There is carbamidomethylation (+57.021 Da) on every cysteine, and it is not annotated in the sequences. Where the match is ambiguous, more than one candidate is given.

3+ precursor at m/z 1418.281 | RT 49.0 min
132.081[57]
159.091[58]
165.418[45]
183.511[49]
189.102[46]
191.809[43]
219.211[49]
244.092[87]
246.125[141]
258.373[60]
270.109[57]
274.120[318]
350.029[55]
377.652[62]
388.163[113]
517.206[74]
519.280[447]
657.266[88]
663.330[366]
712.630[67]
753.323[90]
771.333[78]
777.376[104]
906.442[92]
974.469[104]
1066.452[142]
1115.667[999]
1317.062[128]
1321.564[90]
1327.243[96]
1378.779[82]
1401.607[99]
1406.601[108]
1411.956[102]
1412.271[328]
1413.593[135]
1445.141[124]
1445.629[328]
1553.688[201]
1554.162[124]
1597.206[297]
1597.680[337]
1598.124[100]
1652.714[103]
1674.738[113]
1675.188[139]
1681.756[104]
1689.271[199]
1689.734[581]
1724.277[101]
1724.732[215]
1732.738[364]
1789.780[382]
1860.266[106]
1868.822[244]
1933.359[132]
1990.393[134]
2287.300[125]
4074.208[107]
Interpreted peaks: y5 (519.28) | y7 +GS (663.33) | y8 +N (777.38) | y23 2+ (1317.06) | y26 2+ +SGI (1445.63) | y31 2+ (1689.73) | y33 2+ +LS (1789.78) | y35 2+ +GT (1868.82) | y36 2+ +E (1933.36) | y37 3+ +N (1327.24) | b2 +SW (274.12) | b3 +N (388.16) | b4 +E (517.21) | y30-NH3 2+ (1652.71) | y32-NH3 2+ (1724.73) | b6-H2O (657.27) | b7-NH3 (771.33) | b17-NH3 (1732.74) | a2 (246.13) | p-H2O 3+ (1412.27) | int. NE (244.09) | imm(W) (159.09)
Sequences that fit:
1) SWNEGTLSGQSSESGIEEELHHESGQ[Deamidated]YQMEQNGSPTSSK [25%]
2) SWNEGTLSGQSSESGIEEELHHESGQYQ[Deamidated]MEQNGSPTSSK [25%]
3) SWNEGTLSGQSSESGIEEELHHESGQYQMEQ[Deamidated]NGSPTSSK [20%]
4) SWNEGTLSGQSSESGIEEELHHESGQYQMEQN[Deamidated]GSPTSSK [15%]
Protein: Raftlin-2 (RFTN2, Q52LD8)
Location: 196-234

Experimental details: The sample originates from Homo sapiens. Peptides were generated by digestion with trypsin. The fragments were produced by HCD.